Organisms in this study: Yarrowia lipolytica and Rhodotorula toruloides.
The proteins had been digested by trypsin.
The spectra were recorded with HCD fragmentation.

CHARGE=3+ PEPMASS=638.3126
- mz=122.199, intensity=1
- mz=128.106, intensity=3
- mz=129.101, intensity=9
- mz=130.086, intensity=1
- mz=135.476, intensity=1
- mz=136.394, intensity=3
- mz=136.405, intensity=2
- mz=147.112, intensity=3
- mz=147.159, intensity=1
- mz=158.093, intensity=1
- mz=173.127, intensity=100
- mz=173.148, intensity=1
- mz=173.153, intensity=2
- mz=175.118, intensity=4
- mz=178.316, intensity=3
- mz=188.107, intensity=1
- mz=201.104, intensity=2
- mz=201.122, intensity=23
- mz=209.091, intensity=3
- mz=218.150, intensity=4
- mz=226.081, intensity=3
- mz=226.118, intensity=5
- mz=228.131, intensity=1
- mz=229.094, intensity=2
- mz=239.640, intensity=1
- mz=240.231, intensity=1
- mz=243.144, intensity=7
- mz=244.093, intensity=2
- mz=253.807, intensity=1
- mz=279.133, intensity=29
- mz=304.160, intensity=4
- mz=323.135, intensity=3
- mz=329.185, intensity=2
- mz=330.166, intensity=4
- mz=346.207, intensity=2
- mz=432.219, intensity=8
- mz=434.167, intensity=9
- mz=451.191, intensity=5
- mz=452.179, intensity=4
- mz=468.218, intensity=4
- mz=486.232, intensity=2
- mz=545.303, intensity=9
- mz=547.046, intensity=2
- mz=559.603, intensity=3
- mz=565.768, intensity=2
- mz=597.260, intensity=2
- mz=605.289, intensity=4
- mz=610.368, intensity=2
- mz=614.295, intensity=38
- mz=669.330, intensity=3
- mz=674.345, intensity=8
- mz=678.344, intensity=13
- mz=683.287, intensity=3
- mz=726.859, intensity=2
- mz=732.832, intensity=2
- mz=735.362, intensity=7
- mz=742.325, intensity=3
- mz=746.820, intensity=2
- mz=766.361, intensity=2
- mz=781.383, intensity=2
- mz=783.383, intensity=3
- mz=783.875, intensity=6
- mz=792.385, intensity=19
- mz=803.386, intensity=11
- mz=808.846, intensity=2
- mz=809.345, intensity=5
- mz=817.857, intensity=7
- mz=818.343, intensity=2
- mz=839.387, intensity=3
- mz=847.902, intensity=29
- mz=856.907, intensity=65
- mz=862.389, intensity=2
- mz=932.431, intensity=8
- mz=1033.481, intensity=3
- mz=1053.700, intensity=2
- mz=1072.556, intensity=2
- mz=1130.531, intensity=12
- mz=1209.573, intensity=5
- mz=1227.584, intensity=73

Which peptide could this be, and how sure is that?
1. SIENNKPPTEEELQER | confident, 99%

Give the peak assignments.
173.13: a2
1227.58: y10
856.91: y14^2
614.30: y10^2
847.90: y14-18^2
201.12: b2
792.39: y13^2
678.34: y11^2
1130.53: y9
803.39: y6
545.30: y4
674.35: y5
432.22: y3
932.43: y7
735.36: y12^2
243.14: int NK
783.88: y13-17^2
1209.57: y10-18
175.12: y1
304.16: y2
330.17: b3
605.29: y10-18^2
1033.48: y8
783.38: y13-18^2
683.29: int PPTEEE
226.08: int EN-18
229.09: int NN
486.23: int ENNK
244.09: int EN
565.77: y9^2
158.09: y1-17

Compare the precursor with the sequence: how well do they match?
m/z calculated: 638.3131. Resulting error: -0.7 ppm.

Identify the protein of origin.
Proteophosphoglycan ppg4 (FGENESH: predicted gene_2.508, A0A0K3C9B8, Rhodotorula toruloides), residues 84 to 99 (other genes whose proteins hold it: 1).

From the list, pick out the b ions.
b2 and b3.